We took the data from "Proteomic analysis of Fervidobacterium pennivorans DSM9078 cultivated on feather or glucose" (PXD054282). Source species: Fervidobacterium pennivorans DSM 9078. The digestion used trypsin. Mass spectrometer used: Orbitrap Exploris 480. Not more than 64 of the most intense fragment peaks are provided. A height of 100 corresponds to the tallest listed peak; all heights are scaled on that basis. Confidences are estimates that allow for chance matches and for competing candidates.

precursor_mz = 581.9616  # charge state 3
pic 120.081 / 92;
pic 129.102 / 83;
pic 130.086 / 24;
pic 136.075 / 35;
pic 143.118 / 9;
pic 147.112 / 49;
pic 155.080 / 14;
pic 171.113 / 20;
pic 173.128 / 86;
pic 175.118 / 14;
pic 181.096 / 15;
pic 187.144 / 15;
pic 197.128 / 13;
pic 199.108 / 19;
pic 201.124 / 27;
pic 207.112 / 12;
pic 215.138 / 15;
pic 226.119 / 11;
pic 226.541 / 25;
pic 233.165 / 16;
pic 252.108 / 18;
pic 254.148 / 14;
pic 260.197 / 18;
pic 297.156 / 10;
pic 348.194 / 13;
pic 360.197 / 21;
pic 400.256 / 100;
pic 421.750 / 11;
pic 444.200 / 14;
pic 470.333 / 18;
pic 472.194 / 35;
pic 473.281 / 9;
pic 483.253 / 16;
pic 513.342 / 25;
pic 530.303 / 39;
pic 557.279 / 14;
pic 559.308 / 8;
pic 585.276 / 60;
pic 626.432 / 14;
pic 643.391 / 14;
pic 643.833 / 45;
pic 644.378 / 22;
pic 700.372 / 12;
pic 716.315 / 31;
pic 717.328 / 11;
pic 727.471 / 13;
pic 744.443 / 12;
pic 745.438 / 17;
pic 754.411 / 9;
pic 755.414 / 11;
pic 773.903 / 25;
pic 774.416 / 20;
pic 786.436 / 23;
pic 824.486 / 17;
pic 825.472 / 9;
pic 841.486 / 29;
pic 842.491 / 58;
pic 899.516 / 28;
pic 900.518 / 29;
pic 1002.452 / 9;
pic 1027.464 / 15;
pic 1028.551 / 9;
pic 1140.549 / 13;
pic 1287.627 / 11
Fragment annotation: [(129.102, "y1-H2O"), (130.086, "y1-NH3"), (136.075, "imm. Y"), (147.112, "y1"), (252.108, "b2"), (254.148, "internal PGV"), (400.256, "y4"), (421.750, "y8++"), (444.200, "a4"), (472.194, "b4"), (513.342, "y5"), (557.279, "a5"), (585.276, "b5"), (626.432, "y6"), (716.315, "b6"), (727.471, "y7"), (824.486, "y8-H2O"), (825.472, "y8-NH3"), (842.491, "y8"), (899.516, "y9"), (900.518, "y9 13C"), (1028.551, "y10")]
Rank 1: HNGYLMEGDTLLPGVK
Match probability: 99%
Other possibilities: nothing close
Molecular formula: C77H122N20O24S
Calculated mass: 1742.8662 Da
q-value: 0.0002
Protein match: FCP1 homology domain-containing protein (Ferpe_1862, H9UEG9)
Protein's organism: Fervidobacterium pennivorans
Apparently also in the isolation window: KITESINIPTIGIGAGR (3+, m/z 580.67): y1 175.118, y4 360.197, y5 473.281, y6 530.303, b5 559.308, y7 643.391, b7 786.436, y9 841.486